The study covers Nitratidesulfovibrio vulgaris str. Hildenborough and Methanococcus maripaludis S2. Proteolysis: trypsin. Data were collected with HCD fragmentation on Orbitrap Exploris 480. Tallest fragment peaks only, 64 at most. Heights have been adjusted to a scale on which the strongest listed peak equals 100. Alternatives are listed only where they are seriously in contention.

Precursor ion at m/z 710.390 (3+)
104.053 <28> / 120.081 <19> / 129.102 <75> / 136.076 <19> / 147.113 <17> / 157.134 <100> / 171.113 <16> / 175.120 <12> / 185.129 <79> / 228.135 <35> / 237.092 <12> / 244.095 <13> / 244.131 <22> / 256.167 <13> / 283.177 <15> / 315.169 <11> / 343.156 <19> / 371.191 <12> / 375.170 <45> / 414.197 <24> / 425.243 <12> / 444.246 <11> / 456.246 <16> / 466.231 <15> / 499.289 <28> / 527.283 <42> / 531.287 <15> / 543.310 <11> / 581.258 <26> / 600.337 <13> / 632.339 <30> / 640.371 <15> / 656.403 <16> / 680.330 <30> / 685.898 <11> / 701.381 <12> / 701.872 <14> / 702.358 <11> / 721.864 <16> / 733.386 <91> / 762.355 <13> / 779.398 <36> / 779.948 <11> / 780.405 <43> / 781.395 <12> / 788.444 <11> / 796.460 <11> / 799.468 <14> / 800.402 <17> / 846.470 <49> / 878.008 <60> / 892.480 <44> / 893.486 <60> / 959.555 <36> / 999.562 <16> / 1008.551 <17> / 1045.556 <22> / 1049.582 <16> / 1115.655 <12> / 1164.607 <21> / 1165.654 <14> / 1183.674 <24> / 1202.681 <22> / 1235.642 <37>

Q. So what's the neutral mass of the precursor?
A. 2128.148 Da, where the mass equals 3 times (m/z − 1.00728).

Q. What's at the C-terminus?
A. Arginine, i.e. R.

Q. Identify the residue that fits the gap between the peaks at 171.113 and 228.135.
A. Observed difference: 57.022. Matching residue: glycine (G). Residue mass: 57.021.

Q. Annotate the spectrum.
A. 175.120 y1 +R, 531.287 y4 +INE, 632.339 y5 +T, 733.386 y6 +T, 846.470 y7 +I, 959.555 y8 +L, 1115.655 y10 +GV, 1202.681 y11 +S, 779.948 y14^2+ +IDK, 878.008 y16^2+ +PV, 1008.551 y19^2+ +GGM[Oxidation], 171.113 b2 +IG, 228.135 b3 +G, 375.170 b4 +M[Oxidation], 781.395 b8-H2O, 244.131 int(SGV), 425.243 int(PVID), 444.246 int(IDKS), 640.371 int(PVIDKS), 104.053 imm(M)

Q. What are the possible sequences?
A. IGGM[Oxidation]PVIDKSGVLITTINER
Assignment confidence: 90%

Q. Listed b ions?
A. b2, b3 and b4.